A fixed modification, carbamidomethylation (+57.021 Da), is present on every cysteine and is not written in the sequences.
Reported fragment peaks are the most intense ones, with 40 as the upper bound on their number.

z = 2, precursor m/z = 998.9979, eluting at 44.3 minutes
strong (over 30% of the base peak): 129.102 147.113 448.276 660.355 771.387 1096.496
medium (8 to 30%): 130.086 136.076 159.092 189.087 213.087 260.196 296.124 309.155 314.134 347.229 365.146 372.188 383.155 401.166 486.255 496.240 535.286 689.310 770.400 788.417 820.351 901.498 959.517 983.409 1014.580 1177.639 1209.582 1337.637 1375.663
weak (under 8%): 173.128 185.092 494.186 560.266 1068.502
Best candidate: KGGETSEMYLIQPDTSIK, 99%
Modified residues: none
Chemical formula: C86H141N21O31S
Calculated mass: 1995.9823 Da
Error: -0.5 ppm
Matched intensity: 84%
Backbone bonds with an ion: 12 of 17
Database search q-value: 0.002
Organism: Mus musculus
Order not fixed by the main ion series: K1-E4, T5-S6, P13-D14
Matched peaks: y1-H2O = 129.102, y1-NH3 = 130.086, Y immonium = 136.076, y1 = 147.113, internal-PD-CO = 185.092, internal-TS = 189.087, internal-PD = 213.087, y2 = 260.196, internal-PDT-H2O = 296.124, internal-PDT = 314.134, y3 = 347.229, b4 = 372.188, internal-PDTS = 401.166, y4 = 448.276, b6 = 560.266, y6 = 660.355, b7 = 689.310, y7-H2O = 770.400, y7-NH3 = 771.387, y7 = 788.417, b8 = 820.351, y8 = 901.498, b9 = 983.409, y9 = 1014.580, a10 = 1068.502, b10 = 1096.496, y10 = 1177.639, b11 = 1209.582, b12 = 1337.637

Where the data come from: The sample derives from Mus musculus. Experimental condition: strain: CD1; material: plasma; extract: heparin-bound fraction; health: normal pancreas. The protease here was trypsin. Mass spectrometer used: Q Exactive.